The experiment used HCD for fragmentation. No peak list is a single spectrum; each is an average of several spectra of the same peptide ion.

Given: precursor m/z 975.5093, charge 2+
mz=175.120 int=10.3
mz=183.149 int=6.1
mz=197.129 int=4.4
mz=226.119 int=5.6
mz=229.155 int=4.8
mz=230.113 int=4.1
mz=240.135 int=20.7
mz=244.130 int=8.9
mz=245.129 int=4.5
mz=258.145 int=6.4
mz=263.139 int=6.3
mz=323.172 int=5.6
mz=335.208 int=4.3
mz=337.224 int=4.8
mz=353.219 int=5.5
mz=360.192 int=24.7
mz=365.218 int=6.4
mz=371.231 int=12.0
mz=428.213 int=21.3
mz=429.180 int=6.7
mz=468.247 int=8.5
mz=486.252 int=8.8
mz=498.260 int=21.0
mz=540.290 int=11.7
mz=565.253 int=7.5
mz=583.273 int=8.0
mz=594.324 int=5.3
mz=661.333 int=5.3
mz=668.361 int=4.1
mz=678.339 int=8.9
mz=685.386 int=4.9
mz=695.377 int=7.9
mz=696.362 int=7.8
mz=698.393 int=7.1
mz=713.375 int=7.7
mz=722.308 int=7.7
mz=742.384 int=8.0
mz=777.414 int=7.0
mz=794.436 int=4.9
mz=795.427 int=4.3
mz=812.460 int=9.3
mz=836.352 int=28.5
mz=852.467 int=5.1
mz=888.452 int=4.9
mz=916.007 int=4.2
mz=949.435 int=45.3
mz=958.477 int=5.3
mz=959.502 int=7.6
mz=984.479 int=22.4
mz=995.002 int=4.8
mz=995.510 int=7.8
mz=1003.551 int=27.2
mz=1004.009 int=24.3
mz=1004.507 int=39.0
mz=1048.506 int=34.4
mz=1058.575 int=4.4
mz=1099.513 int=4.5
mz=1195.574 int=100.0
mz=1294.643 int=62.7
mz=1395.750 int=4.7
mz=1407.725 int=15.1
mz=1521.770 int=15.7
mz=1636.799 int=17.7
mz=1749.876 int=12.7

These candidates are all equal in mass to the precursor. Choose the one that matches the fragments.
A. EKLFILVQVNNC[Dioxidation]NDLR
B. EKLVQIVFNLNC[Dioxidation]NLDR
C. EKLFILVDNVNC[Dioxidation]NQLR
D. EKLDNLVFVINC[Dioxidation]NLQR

D; EKLDNLVFVINC[Dioxidation]NLQR.

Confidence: confident, 99%
What each peak is:
- 175.120: y1
- 240.135: b2-H2O
- 258.145: b2
- 353.219: b3-H2O
- 371.231: b3
- 468.247: b4-H2O
- 486.252: b4
- 583.273: b5-NH3
- 685.386: a6
- 695.377: b6-H2O
- 696.362: b6-NH3
- 713.375: b6
- 794.436: b7-H2O
- 795.427: b7-NH3
- 812.460: b7
- 888.452: b15^2
- 959.502: b8
- 1058.575: b9